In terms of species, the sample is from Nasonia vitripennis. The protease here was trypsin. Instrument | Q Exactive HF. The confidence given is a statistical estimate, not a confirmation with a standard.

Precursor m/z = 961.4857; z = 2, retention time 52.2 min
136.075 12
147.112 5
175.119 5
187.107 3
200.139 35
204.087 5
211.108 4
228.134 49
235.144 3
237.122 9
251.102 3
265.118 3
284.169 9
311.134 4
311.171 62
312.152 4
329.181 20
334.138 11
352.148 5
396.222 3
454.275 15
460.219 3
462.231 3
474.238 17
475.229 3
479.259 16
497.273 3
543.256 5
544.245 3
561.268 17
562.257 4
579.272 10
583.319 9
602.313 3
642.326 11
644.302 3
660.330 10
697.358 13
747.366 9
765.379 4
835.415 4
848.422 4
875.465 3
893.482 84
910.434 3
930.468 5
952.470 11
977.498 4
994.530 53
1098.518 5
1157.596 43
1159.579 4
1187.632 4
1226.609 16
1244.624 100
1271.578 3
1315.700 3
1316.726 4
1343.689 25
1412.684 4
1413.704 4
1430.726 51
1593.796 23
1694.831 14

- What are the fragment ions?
  147.112: y1 +K
284.169: y2 +H
454.275: y4 +GL
583.319: y5 +E
697.358: y6 +N
893.482: y8 +PV
994.530: y9 +T
1157.596: y10 +Y
1244.624: y11 +S
1343.689: y12 +V
1430.726: y13 +S
1593.796: y14 +Y
1694.831: y15 +T
228.134: b2 +NL
329.181: b3 +T
579.272: b5 +YS
765.379: b7 +VS
875.465: y8-H2O
977.498: y9-NH3
1226.609: y11-H2O
1413.704: y13-NH3
211.108: b2-NH3
311.171: b3-H2O
312.152: b3-NH3
474.238: b4-H2O
561.268: b5-H2O
660.330: b6-H2O
747.366: b7-H2O
910.434: b8-H2O
200.139: a2
952.470: precursor-H2O++
187.107: int(SV)
237.122: int(TY-CO)
251.102: int(YS)
265.118: int(TY)
334.138: int(TYS-H2O)
352.148: int(TYS)
136.075: imm. Y

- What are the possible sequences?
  {"NLTYSVSYTPVNEGLHK": "confident, 99%"}

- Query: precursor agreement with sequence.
  We calculate m/z 961.4863, so the error is -0.7 ppm.

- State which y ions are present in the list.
  y1, y2, y4, y5, y6, y8, y9, y10, y11, y12, y13, y14 and y15.

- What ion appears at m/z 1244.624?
  The peak at m/z 1244.624 is assigned to y11, which represents the last 11 residues (SYTPVNEGLHK), charge 1+.

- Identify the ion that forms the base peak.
  m/z 1244.624 is labelled y11, which refers to the last 11 residues (SYTPVNEGLHK), charge 1+.